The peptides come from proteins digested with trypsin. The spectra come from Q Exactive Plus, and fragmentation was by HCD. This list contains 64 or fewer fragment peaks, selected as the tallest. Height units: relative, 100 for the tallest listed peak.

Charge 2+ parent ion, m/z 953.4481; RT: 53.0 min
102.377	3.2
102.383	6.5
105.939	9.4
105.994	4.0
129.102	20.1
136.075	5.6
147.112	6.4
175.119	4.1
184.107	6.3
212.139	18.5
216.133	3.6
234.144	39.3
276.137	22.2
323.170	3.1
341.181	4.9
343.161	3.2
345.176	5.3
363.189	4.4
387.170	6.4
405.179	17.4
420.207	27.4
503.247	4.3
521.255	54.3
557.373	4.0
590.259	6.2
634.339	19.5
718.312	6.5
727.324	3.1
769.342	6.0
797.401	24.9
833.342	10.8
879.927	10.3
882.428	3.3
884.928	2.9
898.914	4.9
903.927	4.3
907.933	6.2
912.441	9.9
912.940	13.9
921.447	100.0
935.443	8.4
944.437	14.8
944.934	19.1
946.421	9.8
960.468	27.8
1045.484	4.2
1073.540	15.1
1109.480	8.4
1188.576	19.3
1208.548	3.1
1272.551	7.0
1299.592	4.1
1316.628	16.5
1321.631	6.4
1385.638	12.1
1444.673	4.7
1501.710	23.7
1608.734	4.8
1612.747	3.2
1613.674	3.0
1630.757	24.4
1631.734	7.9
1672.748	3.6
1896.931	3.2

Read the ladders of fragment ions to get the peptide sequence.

A neutral mass of 1904.882 Da follows from the precursor at m/z 953.4481 with charge 2+.

y series, read from the C-terminus, beginning at water plus a proton (19.018):
y1 147.112: +128.094 = K
y2 234.144: +87.032 = S
y3 363.189: +129.045 = E
y4 420.207: +57.018 = G
y5 521.255: +101.048 = T
y6 634.339: +113.084 = L/I
y7 797.401: +163.062 = Y
y8 960.468: +163.067 = Y
y9 1073.540: +113.072 = L/I
y10 1188.576: +115.036 = D
y11 1316.628: +128.052 = Q
y12 1444.673: +128.045 = Q
y13 1501.710: +57.037 = G
y14 1630.757: +129.047 = E
What remains between the final y ion and the whole peptide (MH+)? 275.13 = possibly F + Q, or K + M(+15.99)

b series read N-terminus first; origin at a proton (1.007):
b2 276.137: +275.130 = possibly F + Q, or K + M(+15.99)
b3 405.179: +129.042 = E
b5 590.259: +185.080 = possibly A + N, or G + Q
b6 718.312: +128.053 = Q
b7 833.342: +115.030 = D
b8 946.421: +113.079 = L/I
b9 1109.480: +163.059 = Y
b10 1272.551: +163.071 = Y
b11 1385.638: +113.087 = L/I
b ion 1672.748: +287.110 = possibly T + W
Step from the last b ion to MH+ less water: 215.13 = possibly K + S

What the steps support is <gap 275.130>EGQQDLYYLTGESK; they leave the rest open. Each L may be isoleucine.

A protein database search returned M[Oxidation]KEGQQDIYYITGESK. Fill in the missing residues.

275.130 Da is M[Oxidation]K, whose residues add up to 275.130.
Calculated mass 1904.883 Da; observed 1904.882 Da.

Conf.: 99%
Annotated peaks:
mz,ion
129.102,y1-H2O
136.075,Y immonium
147.112,y1
212.139,b2-CH4SO
216.133,y2-H2O
234.144,y2
276.137,b2
341.181,b3-CH4SO
345.176,y3-H2O
363.189,y3
387.170,b3-H2O
405.179,b3
420.207,y4
503.247,y5-H2O
521.255,y5
590.259,b5
634.339,y6
718.312,b6
769.342,b7-CH4SO
797.401,y7
833.342,b7
879.927,y15++
882.428,b8-CH4SO
921.447,precursor-CH4SO++
944.437,precursor-H2O++
944.934,precursor-NH3++
946.421,b8
960.468,y8
1045.484,b9-CH4SO
1073.540,y9
1109.480,b9
1188.576,y10
1208.548,b10-CH4SO
1272.551,b10
1299.592,y11-NH3
1316.628,y11
1321.631,b11-CH4SO
1385.638,b11
1444.673,y12
1501.710,y13
1612.747,y14-H2O
1630.757,y14
1672.748,b14